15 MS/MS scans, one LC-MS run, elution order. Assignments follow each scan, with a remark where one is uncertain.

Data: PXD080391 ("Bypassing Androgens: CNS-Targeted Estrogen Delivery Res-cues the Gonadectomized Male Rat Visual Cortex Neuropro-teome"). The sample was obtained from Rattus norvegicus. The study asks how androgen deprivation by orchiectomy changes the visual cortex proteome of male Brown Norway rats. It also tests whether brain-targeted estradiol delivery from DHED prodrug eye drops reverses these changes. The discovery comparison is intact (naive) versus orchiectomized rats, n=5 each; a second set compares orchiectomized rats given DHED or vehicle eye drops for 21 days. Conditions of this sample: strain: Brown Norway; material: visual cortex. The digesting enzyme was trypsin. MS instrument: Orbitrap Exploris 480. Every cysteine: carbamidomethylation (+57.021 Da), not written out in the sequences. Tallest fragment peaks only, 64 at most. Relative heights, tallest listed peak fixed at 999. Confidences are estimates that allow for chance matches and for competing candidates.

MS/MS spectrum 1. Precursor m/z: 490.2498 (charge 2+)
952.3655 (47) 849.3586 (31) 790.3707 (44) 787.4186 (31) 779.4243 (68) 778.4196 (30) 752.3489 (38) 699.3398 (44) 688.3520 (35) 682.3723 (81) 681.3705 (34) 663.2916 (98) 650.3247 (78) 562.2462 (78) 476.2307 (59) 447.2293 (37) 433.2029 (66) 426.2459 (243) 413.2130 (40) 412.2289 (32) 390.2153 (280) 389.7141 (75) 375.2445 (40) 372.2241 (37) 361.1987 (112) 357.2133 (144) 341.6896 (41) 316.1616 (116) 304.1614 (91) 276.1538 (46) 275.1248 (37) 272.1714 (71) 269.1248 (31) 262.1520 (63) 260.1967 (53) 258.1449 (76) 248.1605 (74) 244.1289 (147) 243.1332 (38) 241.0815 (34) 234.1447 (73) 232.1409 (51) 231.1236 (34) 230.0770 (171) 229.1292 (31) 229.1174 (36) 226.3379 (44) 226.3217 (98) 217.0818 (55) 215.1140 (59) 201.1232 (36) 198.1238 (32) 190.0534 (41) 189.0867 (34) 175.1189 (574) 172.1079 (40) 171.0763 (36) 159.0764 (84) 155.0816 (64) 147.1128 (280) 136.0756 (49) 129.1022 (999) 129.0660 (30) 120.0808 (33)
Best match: no confident match

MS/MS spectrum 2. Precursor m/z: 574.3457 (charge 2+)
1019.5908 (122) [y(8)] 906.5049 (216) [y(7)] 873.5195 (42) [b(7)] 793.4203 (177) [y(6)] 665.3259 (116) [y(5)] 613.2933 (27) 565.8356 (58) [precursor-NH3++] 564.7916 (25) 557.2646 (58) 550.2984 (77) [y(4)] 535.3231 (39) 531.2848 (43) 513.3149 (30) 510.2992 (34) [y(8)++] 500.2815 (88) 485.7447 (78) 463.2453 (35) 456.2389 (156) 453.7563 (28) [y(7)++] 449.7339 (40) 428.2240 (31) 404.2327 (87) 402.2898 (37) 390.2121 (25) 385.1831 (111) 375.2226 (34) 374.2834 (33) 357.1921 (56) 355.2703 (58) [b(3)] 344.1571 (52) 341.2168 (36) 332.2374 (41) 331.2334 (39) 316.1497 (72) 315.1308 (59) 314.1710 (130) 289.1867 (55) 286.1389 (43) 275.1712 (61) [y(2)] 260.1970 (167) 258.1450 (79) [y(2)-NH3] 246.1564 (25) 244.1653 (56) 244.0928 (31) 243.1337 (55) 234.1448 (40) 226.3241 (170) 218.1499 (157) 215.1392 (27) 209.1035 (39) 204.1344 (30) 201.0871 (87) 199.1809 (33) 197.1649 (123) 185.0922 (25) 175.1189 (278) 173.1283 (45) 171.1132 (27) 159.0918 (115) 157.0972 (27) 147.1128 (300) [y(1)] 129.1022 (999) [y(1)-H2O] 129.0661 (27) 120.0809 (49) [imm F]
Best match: KLIKDFQQK
Estimated confidence: firm, 99%
Calculated monoisotopic mass: 1146.6761 Da; Intensity explained: 43%; Bond coverage: 7 of 8; Order not fixed by the main ion series: F6-Q7

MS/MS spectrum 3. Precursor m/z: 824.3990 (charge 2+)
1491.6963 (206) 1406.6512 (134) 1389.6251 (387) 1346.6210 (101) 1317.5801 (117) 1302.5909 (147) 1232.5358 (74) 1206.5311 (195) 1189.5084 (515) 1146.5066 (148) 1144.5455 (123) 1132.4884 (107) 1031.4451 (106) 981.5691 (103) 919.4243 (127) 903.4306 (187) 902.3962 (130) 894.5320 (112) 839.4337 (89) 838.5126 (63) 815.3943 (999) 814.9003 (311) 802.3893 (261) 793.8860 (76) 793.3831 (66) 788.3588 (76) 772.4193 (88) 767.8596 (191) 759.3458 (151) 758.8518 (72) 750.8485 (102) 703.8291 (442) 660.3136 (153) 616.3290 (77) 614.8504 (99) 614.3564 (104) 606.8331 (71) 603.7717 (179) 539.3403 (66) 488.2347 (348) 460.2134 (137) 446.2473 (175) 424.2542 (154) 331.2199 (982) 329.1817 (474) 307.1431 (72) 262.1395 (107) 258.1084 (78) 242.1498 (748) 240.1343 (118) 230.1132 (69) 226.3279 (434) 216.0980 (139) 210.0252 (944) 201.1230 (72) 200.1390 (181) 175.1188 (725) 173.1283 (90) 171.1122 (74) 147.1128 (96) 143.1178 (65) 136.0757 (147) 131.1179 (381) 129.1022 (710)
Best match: no confident match

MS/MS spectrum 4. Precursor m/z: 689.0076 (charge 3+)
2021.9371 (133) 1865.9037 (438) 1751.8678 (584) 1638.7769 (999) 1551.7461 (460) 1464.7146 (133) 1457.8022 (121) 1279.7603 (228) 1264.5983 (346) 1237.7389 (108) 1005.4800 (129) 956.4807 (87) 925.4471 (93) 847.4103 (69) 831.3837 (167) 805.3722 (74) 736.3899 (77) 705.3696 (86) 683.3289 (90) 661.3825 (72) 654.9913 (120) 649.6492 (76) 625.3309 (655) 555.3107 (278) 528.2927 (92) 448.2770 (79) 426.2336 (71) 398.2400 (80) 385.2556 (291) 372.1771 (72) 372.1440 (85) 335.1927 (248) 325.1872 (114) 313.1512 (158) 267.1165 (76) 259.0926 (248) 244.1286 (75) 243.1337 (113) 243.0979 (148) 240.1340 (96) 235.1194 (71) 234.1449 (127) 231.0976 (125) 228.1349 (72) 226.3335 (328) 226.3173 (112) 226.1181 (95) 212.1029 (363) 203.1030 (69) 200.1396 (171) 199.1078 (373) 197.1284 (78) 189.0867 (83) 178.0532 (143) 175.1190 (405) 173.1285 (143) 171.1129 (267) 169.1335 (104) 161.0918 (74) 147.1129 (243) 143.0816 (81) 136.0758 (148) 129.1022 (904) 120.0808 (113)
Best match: unidentified

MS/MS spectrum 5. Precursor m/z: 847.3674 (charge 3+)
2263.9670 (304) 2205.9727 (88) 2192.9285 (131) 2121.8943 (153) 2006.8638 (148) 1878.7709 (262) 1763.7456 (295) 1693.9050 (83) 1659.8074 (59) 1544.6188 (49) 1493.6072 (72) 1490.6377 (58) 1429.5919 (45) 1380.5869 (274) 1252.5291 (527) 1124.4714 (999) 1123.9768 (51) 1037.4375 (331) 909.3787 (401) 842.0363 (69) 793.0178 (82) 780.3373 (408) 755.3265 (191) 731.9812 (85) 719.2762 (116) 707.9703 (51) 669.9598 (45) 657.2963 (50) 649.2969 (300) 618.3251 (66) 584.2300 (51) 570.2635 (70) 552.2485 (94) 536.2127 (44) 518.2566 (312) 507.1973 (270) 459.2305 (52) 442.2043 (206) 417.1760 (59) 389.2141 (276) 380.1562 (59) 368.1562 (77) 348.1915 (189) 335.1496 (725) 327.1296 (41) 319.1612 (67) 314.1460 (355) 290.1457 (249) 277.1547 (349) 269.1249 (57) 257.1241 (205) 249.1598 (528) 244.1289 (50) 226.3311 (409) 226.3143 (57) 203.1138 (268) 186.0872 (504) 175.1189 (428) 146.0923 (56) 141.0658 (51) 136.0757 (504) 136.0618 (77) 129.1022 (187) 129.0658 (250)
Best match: unidentified
Part of the spectrum fits: GAGQQQSQEMMEVDR [z=2] - b(2) 129.0658 | y(1) 175.1189 | b(3) 186.0872 | y(2) 290.1457 | b(4) 314.1460 | y(3) 389.2141 | b(5) 442.2043 | y(4) 518.2566 | b(6) 570.2635 | y(5) 649.2969 | b(7) 657.2963 | y(6) 780.3373 | y(7) 909.3787 | y(8) 1037.4375 | y(9) 1124.4714 | y(10) 1252.5291 | y(11) 1380.5869

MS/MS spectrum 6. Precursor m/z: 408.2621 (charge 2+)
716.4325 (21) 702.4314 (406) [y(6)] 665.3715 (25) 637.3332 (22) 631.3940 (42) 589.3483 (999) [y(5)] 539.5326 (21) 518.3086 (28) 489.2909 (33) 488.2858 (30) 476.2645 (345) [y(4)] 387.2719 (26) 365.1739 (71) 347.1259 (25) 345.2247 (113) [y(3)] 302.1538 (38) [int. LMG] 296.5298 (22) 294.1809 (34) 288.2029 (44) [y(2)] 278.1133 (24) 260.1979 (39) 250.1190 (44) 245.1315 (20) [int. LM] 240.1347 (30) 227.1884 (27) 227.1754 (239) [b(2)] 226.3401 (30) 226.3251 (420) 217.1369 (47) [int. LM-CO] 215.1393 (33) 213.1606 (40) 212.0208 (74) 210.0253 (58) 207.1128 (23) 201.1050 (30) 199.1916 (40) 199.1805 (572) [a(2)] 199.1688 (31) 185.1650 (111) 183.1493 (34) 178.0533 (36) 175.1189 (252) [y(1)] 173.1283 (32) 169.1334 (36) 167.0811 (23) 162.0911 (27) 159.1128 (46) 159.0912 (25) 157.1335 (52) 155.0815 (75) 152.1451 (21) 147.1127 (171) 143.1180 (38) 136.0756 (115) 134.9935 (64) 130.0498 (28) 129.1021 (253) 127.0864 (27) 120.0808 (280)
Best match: ILLMGLR
Estimated confidence: good, 95%
Calculated monoisotopic mass: 814.5099 Da; Intensity explained: 52%; Bond coverage: 6 of 6; Order not fixed by the main ion series: none

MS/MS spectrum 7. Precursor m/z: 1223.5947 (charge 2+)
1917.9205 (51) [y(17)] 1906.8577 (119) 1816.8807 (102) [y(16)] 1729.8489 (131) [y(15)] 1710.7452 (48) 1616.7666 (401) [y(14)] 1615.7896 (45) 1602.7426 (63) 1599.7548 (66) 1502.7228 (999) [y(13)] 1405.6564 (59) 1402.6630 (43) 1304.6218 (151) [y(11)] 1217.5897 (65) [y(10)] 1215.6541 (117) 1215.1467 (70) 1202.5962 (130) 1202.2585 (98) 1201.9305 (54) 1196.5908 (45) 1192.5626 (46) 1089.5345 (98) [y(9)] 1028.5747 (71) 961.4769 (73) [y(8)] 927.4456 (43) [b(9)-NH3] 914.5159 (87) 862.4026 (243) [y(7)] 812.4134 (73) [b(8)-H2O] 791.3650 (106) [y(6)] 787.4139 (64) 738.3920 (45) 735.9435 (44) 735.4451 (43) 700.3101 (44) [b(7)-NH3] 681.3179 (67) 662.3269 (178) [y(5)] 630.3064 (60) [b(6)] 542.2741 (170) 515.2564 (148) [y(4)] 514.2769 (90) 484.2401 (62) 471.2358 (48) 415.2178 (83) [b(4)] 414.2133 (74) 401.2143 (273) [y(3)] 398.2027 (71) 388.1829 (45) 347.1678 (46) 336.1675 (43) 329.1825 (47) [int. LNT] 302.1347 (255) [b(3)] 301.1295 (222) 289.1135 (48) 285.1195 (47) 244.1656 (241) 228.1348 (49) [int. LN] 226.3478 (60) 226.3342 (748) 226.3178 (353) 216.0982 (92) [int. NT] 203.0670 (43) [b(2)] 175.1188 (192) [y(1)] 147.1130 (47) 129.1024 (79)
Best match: SDVLNTSLNPTSQQVAEFNPER
Estimated confidence: firm, 99%
Calculated monoisotopic mass: 2445.1772 Da; Intensity explained: 51%; Bond coverage: 18 of 21; Order not fixed by the main ion series: S1-D2, P10-T11, P20-E21

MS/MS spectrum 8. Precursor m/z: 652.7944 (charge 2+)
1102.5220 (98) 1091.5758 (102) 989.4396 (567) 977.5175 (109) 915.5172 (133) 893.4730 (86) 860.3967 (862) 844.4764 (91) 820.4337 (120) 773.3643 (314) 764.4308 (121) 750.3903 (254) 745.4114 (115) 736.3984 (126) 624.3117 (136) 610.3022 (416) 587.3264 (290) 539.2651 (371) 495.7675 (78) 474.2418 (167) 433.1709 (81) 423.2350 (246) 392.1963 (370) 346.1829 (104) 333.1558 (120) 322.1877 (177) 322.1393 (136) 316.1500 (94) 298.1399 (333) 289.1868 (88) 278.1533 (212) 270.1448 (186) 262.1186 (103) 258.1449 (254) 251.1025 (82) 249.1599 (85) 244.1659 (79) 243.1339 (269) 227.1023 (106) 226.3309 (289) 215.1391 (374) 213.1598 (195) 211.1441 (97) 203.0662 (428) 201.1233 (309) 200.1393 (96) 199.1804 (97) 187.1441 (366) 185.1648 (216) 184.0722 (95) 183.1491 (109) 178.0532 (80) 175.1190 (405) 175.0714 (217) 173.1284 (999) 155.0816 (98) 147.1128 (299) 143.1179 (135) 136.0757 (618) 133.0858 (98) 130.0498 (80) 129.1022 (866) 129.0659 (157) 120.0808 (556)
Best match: no confident match

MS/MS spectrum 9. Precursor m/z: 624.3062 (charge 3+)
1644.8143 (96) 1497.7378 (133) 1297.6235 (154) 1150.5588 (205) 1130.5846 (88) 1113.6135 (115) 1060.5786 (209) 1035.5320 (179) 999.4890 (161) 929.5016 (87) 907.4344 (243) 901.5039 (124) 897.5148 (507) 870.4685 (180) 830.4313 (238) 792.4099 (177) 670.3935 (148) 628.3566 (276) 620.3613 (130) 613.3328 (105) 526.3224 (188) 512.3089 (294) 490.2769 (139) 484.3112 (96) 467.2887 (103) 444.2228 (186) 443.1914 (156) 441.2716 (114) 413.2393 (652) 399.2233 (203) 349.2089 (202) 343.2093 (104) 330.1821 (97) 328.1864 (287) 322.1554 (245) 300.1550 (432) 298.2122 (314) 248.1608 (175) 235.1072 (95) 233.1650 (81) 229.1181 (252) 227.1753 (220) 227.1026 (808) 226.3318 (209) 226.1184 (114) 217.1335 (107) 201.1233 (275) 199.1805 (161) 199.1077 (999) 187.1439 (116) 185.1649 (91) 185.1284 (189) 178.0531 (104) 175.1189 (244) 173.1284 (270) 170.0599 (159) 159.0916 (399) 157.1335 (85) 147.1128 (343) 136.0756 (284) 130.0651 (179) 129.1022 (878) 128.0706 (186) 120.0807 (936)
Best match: unassigned

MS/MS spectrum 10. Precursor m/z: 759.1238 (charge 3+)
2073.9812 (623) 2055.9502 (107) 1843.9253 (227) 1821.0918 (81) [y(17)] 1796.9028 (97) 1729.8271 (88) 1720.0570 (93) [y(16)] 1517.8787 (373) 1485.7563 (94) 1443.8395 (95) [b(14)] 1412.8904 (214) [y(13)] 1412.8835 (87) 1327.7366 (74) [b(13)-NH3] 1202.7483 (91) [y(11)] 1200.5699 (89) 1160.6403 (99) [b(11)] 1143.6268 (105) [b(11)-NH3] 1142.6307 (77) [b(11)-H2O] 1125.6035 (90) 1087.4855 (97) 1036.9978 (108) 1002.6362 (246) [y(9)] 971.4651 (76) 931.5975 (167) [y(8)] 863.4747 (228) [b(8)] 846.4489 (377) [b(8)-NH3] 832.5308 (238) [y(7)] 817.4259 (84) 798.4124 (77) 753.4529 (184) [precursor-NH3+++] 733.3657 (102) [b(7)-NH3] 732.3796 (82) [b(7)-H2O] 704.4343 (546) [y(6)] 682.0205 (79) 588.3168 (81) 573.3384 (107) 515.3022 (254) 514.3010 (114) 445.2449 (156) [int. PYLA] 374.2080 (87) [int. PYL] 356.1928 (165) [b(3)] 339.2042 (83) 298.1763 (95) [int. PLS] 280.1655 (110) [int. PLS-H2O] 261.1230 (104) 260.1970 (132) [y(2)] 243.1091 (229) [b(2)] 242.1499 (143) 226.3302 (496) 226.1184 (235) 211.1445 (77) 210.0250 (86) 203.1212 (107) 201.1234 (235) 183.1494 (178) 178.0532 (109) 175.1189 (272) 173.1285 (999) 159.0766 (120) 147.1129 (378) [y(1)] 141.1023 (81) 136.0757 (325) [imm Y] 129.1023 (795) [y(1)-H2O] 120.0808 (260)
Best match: QNLVTHGLPLSLAVKPYLALK
Estimated confidence: firm, 99%
Calculated monoisotopic mass: 2274.3464 Da; Intensity explained: 46%; Bond coverage: 13 of 20; Order not fixed by the main ion series: Q1-N2, H6-L8, P9-L10, P16-A19

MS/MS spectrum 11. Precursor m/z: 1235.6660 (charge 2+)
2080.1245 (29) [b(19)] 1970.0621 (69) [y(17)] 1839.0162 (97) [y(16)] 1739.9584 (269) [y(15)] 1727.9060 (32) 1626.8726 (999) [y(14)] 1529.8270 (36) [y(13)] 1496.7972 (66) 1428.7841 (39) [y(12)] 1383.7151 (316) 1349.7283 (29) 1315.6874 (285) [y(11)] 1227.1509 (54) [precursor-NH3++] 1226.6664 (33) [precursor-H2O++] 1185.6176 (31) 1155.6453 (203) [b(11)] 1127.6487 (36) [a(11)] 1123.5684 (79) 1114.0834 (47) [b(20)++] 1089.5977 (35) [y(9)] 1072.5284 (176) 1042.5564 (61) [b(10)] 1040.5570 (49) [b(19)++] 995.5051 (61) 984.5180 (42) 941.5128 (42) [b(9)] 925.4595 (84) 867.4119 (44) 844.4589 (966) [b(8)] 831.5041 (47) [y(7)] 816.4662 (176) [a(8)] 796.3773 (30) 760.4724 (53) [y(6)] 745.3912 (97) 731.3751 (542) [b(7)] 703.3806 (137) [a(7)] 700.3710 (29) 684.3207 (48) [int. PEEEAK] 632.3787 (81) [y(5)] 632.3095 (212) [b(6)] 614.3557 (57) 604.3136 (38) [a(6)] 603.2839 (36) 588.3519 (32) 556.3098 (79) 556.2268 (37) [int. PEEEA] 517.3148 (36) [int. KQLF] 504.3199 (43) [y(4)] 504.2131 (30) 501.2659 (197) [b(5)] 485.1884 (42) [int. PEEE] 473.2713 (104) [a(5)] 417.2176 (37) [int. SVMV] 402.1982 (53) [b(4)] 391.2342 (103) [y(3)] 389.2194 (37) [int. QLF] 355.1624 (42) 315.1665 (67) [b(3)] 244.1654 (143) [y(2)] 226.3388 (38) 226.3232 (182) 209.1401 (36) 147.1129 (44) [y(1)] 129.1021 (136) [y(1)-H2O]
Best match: KGESVMVLPTLPEEEAKQLFPK
Estimated confidence: firm, 99%
Calculated monoisotopic mass: 2469.3189 Da; Intensity explained: 78%; Bond coverage: 17 of 21; Order not fixed by the main ion series: K1-E3, P12-E13

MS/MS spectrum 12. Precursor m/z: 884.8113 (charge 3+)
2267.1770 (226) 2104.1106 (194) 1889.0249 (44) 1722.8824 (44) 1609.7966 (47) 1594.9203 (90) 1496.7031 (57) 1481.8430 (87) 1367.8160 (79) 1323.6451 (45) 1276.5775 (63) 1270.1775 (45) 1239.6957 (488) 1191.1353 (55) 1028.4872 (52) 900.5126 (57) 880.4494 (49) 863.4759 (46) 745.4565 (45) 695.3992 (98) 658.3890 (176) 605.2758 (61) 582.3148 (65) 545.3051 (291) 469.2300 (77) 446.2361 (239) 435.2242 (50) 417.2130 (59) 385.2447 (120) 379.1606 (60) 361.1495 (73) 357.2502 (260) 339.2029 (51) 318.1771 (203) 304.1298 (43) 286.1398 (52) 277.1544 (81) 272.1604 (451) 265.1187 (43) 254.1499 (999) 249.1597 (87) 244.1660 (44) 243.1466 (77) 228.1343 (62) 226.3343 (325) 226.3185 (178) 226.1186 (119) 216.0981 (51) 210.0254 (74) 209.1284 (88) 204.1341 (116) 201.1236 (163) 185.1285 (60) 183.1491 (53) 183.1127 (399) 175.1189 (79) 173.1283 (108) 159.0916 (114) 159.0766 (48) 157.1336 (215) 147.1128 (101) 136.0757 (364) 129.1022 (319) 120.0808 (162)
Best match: not identified

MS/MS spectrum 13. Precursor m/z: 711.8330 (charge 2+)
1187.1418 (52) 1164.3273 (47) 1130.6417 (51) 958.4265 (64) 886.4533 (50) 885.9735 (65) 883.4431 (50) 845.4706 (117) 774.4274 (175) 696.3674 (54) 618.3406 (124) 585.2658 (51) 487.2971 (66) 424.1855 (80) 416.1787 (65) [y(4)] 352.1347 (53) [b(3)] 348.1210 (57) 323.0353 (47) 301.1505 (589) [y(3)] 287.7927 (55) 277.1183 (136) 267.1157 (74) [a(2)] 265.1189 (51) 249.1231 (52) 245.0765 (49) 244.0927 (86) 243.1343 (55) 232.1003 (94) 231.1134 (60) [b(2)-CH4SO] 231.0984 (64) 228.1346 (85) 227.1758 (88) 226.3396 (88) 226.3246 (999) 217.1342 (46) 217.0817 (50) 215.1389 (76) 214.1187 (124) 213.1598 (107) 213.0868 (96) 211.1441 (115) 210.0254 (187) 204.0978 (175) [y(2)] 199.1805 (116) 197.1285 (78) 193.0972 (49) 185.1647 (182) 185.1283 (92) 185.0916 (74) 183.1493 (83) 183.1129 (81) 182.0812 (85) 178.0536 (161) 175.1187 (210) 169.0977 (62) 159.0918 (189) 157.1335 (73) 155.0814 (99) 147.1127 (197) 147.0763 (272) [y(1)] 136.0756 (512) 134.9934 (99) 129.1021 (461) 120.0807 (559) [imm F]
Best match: M[Oxidation]FGSNLDLLDPGQ
Estimated confidence: good, 90%
Calculated monoisotopic mass: 1421.6497 Da; Intensity explained: 21%; Bond coverage: 5 of 12; Order not fixed by the main ion series: M1-G3, S4-L9

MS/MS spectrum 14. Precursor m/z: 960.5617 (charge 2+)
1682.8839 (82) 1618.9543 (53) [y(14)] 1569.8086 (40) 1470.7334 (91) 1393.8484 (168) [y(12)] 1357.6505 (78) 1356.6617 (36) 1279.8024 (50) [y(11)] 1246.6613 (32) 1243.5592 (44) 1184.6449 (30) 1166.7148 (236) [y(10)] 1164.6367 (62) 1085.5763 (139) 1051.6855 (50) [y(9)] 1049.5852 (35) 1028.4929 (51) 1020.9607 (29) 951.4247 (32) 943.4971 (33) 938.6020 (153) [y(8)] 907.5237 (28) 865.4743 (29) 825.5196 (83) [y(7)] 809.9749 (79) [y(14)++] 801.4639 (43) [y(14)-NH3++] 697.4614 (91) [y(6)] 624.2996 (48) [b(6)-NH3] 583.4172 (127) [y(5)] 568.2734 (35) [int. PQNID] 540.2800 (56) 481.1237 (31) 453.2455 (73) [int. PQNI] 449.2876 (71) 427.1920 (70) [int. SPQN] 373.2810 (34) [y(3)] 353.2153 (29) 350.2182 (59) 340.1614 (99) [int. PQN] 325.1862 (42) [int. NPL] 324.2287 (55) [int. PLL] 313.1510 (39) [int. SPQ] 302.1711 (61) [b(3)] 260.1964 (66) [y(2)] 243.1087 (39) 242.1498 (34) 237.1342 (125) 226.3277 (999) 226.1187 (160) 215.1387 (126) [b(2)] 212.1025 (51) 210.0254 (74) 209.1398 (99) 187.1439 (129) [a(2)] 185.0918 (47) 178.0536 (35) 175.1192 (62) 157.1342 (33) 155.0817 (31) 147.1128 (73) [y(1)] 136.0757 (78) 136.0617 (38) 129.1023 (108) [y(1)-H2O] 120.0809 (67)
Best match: TISPQNIDILQNPLLIK
Estimated confidence: firm, 99%
Calculated monoisotopic mass: 1919.1092 Da; Intensity explained: 42%; Bond coverage: 13 of 16; Order not fixed by the main ion series: T1-I2, P4-Q5, P13-L14

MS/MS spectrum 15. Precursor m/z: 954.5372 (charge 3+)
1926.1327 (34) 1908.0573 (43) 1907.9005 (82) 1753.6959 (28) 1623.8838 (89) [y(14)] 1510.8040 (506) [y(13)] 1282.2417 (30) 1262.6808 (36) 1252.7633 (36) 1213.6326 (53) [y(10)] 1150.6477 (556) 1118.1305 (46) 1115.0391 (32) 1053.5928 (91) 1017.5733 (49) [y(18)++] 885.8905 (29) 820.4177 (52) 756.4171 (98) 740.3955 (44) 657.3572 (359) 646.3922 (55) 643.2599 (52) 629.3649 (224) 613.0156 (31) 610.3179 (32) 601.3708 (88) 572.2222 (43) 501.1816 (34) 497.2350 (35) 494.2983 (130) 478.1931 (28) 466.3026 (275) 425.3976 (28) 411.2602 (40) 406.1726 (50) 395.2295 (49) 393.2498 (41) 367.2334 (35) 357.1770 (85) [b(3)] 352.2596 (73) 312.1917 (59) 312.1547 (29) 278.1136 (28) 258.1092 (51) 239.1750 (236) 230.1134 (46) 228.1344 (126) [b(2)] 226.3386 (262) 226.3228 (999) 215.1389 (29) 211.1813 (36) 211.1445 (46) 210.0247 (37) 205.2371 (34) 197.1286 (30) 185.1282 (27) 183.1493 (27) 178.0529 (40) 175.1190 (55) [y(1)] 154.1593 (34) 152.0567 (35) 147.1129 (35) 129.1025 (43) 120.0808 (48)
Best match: VQELSLSAPLTVLPTVTCEHTIAILR
Estimated confidence: fair, 70%